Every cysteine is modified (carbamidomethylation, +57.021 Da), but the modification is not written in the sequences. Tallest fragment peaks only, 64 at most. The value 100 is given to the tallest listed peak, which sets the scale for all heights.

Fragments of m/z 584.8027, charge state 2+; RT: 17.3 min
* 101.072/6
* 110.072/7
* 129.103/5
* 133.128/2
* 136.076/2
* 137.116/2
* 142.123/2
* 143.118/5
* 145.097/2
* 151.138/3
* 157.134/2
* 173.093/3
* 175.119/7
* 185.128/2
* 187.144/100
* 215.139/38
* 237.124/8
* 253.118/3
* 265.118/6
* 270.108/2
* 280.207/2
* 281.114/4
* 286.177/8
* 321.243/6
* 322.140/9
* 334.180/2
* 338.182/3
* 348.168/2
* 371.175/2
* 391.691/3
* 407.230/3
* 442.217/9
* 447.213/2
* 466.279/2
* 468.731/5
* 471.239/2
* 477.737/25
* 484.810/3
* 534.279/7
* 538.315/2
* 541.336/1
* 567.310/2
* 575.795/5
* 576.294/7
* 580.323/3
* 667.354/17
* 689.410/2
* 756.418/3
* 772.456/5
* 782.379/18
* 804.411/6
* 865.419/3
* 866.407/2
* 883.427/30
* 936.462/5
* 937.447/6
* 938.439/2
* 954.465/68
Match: TLATDSNKYR [99%]
Molecular formula: C49H81N15O18 | Share of listed intensity explained: 78% | Cleavages seen: 9 of 9 | Protein: Interferon-related developmental regulator 2 (IFRD2, Q12894) | Position in protein: 312-321 | Organism: Homo sapiens
Explained peaks:
* 101.072/6 = none
* 110.072/7 = none
* 129.103/5 = none
* 133.128/2 = none
* 136.076/2 = Y immonium
* 137.116/2 = none
* 142.123/2 = none
* 143.118/5 = none
* 145.097/2 = int(AT-CO)
* 151.138/3 = none
* 157.134/2 = int(LA-CO)
* 173.093/3 = int(AT)
* 175.119/7 = y1
* 185.128/2 = int(LA)
* 187.144/100 = a2
* 215.139/38 = b2
* 237.124/8 = none
* 253.118/3 = none
* 265.118/6 = none
* 270.108/2 = none
* 280.207/2 = none
* 281.114/4 = none
* 286.177/8 = b3
* 321.243/6 = none
* 322.140/9 = none
* 334.180/2 = y5++
* 338.182/3 = y2
* 348.168/2 = none
* 371.175/2 = none
* 391.691/3 = y6++
* 407.230/3 = none
* 442.217/9 = y7++
* 447.213/2 = none
* 466.279/2 = y3
* 468.731/5 = y8-H2O++
* 471.239/2 = none
* 477.737/25 = y8++
* 484.810/3 = none
* 534.279/7 = y9++
* 538.315/2 = none
* 541.336/1 = none
* 567.310/2 = none
* 575.795/5 = precursor-H2O++
* 576.294/7 = precursor-NH3++
* 580.323/3 = y4
* 667.354/17 = y5
* 689.410/2 = none
* 756.418/3 = none
* 772.456/5 = none
* 782.379/18 = y6
* 804.411/6 = none
* 865.419/3 = y7-H2O
* 866.407/2 = y7-NH3
* 883.427/30 = y7
* 936.462/5 = y8-H2O
* 937.447/6 = y8-NH3
* 938.439/2 = none
* 954.465/68 = y8

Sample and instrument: Species of origin: Homo sapiens. The sample: extract: whole proteome; method: triplex SILAC (light/medium/heavy), basic reversed-phase fractionation, Q Exactive; silac mix: light DMSO, medium lenalidomide 1 uM, heavy lenalidomide 10 uM; fraction: 11. Cleavage enzyme: trypsin. The technique used to fragment the peptides was HCD.